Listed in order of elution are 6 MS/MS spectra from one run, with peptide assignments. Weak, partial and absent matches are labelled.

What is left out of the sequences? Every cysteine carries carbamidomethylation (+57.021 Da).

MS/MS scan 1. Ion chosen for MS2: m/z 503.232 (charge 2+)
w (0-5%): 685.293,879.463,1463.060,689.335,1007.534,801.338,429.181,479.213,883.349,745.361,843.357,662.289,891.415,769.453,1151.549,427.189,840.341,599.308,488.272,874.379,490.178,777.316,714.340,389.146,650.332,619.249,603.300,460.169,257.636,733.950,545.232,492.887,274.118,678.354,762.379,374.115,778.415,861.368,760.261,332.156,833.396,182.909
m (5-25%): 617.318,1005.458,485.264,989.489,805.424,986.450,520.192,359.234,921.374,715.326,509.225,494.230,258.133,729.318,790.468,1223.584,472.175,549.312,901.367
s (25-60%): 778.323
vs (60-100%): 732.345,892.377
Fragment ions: 359.234 y3+ +IAR, 488.272 y4+ +E, 617.318 y5+ +E, 732.345 y6+ +D, 892.377 y7+ +C, 274.118 b2+ +LC, 389.146 b3+ +D, 599.308 y5-H2O+, 714.340 y6-H2O+, 715.326 y6-NH3+, 874.379 y7-H2O+, 494.230 precursor-H2O++, 1005.458 precursor+, 374.115 int(DEE)
Top hit: LCDEEIAR (prob. 0.95)
Residues whose order the peaks leave open: I6-R8

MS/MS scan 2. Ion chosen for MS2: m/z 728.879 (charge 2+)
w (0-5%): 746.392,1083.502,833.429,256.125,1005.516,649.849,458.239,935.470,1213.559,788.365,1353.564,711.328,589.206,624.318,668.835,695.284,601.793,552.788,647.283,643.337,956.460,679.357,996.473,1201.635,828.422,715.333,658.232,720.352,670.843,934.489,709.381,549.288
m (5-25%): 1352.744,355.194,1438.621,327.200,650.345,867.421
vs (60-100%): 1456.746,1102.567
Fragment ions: 746.392 y7+, 833.429 y8+ +S, 934.489 y9+ +T, 1005.516 y10+ +A, 1102.567 y11+ +P, 1201.635 y12+ +V, 649.849 y13++ +P, 256.125 b3+ +TGP, 355.194 b4+ +V, 327.200 a4+, 1456.746 precursor+
Top hit: TGPVPATSPTATQTK (prob. 0.99)
Residues whose order the peaks leave open: T1-G2, P9-K15

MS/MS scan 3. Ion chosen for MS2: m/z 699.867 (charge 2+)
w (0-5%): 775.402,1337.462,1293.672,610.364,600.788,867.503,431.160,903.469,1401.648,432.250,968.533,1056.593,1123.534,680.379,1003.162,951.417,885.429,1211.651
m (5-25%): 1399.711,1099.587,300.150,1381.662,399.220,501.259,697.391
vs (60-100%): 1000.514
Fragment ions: 432.250 y4+, 775.402 y7+ +QSQ, 903.469 y8+ +Q, 1000.514 y9+ +P, 1099.587 y10+ +V, 300.150 b3+ +ADI, 399.220 b4+ +V
Top hit: ADIVPQQSQSIGR (prob. 0.90)
Residues whose order the peaks leave open: A1-I3, Q7-Q9, S10-R13

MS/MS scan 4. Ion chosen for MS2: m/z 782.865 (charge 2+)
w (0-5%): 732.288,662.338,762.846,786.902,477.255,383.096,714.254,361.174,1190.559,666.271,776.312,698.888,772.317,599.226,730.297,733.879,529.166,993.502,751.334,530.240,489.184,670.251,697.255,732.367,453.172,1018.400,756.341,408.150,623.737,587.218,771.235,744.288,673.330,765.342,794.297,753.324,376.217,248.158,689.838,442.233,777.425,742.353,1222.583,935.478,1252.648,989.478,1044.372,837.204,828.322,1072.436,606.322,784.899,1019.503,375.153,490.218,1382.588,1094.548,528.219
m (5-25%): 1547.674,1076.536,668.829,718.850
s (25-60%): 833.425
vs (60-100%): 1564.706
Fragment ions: 248.158 y2+ +TK, 376.217 y3+ +Q, 477.255 y4+ +T, 833.425 y8+, 1019.503 y9+ +W, 1076.536 y10+ +G, 1190.559 y11+ +N, 375.153 b4+, 489.184 b5+ +N, 732.288 b7+ +GW, 828.322 b9-H2O+, 1564.706 precursor+
Top hit: ETGSNGWGGLETQTK (prob. 0.90)
Residues whose order the peaks leave open: E1-S4, G8-E11, T14-K15

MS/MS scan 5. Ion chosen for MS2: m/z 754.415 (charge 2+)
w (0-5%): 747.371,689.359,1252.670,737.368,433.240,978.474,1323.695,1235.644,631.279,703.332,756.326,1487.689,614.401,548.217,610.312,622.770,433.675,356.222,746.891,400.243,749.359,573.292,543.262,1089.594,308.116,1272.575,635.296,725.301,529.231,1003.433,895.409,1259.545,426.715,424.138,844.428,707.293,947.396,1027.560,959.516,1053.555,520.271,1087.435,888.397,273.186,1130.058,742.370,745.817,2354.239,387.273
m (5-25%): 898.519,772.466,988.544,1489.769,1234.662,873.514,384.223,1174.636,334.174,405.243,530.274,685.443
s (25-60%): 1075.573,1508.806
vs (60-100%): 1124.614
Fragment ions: 387.273 y3+ +LVR, 614.401 y5+ +NI, 685.443 y6+ +A, 772.466 y7+ +S, 873.514 y8+ +T, 988.544 y9+ +D, 1075.573 y10+ +S, 1174.636 y11+ +V, 334.174 b3+ +LGY, 433.240 b4+ +V, 520.271 b5+ +S, 635.296 b6+ +D, 689.359 y13-NH3++
Top hit: LGYVSDTSANILVR (prob. 0.90)
Residues whose order the peaks leave open: L1-Y3, N10-I11, L12-R14

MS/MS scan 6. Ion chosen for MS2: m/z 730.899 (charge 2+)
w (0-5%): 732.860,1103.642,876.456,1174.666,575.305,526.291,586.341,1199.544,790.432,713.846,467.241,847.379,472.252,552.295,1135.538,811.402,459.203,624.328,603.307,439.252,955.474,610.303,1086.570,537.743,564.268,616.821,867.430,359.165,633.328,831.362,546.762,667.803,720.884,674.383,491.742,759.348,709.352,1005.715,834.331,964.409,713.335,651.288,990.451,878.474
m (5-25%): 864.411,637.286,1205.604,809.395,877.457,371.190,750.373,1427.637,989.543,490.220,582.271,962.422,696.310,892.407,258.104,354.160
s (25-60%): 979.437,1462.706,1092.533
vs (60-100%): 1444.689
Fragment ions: 575.305 y5+, 876.456 y8+ +STL, 989.543 y9+ +L, 472.252 b5+
Top hit: GVMALLSTLPTTEK (prob. 0.60)

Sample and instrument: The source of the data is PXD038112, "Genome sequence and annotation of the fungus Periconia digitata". organism=Periconia digitata. Conditions of this sample: strain: Y3 (CNCM I-4278); material: mycelium. The protease here was trypsin. Instrument = timsTOF Pro.